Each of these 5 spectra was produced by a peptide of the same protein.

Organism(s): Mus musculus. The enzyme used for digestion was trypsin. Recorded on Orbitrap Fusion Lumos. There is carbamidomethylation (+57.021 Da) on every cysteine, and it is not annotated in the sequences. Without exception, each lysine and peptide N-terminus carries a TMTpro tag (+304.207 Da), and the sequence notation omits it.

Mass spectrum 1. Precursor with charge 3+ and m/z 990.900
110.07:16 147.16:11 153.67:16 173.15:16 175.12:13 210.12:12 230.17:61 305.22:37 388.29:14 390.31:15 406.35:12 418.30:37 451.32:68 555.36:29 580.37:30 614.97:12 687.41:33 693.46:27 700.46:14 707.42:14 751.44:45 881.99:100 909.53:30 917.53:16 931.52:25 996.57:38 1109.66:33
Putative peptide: LHQKEEQFNVLSSELEK
Match probability: 0.99
Competing matches: none
Marked peaks:
110.07: imm. H
305.22: intact tag
390.31: a1
418.30: b1
451.32: y1
555.36: b2
580.37: y2
687.41: b6++
693.46: y3
751.44: b7++
881.99: b9++
909.53: y5
996.57: y6
1109.66: y7

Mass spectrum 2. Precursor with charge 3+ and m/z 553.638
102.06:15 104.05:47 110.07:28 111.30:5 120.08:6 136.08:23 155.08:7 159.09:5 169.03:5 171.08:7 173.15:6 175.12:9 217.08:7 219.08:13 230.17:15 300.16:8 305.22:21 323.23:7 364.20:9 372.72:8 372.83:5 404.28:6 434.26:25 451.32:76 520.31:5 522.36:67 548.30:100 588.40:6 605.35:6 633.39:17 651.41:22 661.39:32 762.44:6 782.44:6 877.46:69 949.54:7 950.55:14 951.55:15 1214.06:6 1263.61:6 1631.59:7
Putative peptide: ENLTDMEAK
Match probability: 0.99
Competing matches: none
Marked peaks:
102.06: imm. E
104.05: imm. M
217.08: int. TD
305.22: intact tag
434.26: b1
451.32: y1
520.31: a2
522.36: y2
548.30: b2
633.39: a3
651.41: y3
661.39: b3
762.44: b4
782.44: y4
877.46: b5

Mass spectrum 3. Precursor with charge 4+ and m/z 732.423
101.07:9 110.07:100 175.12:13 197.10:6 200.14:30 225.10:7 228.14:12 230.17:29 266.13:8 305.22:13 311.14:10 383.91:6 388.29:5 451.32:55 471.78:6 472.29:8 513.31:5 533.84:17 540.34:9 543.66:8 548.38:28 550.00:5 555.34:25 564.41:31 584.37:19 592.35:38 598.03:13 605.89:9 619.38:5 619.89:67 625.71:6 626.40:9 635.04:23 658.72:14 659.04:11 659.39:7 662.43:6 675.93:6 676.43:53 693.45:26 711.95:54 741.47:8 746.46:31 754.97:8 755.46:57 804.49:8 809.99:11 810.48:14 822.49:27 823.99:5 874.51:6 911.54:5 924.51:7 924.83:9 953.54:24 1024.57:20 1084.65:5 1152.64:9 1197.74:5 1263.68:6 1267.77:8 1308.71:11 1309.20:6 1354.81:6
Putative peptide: SKLETAIASHQQAMEELK
Match probability: 0.99
Competing matches: none
Marked peaks:
101.07: imm. Q
110.07: imm. H
197.10: int. SH-CO
225.10: int. SH
266.13: int. HQ
305.22: intact tag
451.32: y1
533.84: b4++
564.41: y2
584.37: b5++
592.35: b11+++
619.89: b6++
635.04: b12+++
658.72: b13+++
676.43: b7++
693.45: y3
711.95: b8++
746.46: b9-H2O++
755.46: b9++
804.49: y4-H2O
822.49: y4
823.99: b10++
953.54: y5
1024.57: y6

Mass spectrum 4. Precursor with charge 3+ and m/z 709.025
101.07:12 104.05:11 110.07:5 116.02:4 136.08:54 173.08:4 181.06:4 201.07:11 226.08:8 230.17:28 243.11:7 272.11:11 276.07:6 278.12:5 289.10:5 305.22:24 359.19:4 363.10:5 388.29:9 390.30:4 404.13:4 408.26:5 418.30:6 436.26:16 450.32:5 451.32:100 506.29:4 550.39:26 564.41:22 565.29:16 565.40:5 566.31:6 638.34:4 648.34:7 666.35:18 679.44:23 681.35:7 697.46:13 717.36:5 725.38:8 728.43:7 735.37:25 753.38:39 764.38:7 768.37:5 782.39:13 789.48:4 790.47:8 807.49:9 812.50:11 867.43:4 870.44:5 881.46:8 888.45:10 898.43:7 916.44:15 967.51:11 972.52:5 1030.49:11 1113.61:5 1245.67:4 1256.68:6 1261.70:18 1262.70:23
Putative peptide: METSYNQCQDLK
Match probability: 0.99
Competing matches: none
Marked peaks:
101.07: imm. Q
104.05: imm. M
136.08: imm. Y
243.11: int. NQ
278.12: int. YN
289.10: int. QC
305.22: intact tag
404.13: int. CQD
408.26: a1
436.26: b1
451.32: y1
564.41: y2
638.34: a3
648.34: b3-H2O
666.35: b3
679.44: y3
725.38: a4
735.37: b4-H2O
753.38: b4
789.48: y4-H2O
790.47: y4-NH3
807.49: y4
888.45: a5
898.43: b5-H2O
916.44: b5
967.51: y5
1030.49: b6

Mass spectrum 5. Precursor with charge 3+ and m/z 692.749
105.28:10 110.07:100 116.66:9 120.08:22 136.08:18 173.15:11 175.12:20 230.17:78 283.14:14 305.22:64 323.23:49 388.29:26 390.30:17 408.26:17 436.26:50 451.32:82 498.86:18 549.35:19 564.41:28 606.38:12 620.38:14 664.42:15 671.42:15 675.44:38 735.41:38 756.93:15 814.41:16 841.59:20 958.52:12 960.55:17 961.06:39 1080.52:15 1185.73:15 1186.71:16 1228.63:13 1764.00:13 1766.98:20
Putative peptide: MLADTEDKLK
Match probability: 0.99
Competing matches: none
Marked peaks:
305.22: intact tag
408.26: a1
436.26: b1
451.32: y1
498.86: y3++
549.35: b2
564.41: y2
620.38: b3
671.42: y6++
735.41: b4
756.93: b8++
1080.52: b7

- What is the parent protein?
  CAP-Gly domain-containing linker protein 1 (Clip1, Q922J3).

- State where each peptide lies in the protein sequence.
  SKLETAIASHQQAMEELK (578-595), LHQKEEQFNVLSSELEK (834-850), ENLTDMEAK (853-861), METSYNQCQDLK (968-979), MLADTEDKLK (1003-1012).

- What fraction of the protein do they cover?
  66 of the 1391 residues, or 5%.